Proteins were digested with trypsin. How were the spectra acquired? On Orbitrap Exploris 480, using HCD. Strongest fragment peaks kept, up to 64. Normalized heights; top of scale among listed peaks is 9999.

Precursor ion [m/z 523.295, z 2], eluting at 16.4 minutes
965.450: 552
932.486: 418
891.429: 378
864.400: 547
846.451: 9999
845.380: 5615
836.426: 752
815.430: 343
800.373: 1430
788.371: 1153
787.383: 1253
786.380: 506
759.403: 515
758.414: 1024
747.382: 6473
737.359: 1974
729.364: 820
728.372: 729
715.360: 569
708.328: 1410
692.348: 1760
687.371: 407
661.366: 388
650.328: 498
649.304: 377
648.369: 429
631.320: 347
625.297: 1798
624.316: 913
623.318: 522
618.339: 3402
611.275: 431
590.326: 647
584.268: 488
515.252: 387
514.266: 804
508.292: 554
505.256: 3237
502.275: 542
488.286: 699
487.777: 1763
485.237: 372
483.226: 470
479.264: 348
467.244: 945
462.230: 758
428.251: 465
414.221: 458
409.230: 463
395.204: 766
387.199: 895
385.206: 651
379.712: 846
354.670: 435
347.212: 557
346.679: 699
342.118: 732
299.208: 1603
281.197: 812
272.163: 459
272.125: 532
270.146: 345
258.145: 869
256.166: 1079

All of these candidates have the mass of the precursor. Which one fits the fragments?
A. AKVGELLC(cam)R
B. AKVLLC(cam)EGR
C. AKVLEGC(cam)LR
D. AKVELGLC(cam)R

Best fit: D

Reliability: 0.99
Annotation: y4 505.256; y5 618.339; y6 747.382; y7 846.451; y8++ 487.777; b3 299.208; b4 428.251; y8-NH3++ 479.264; b3-H2O 281.197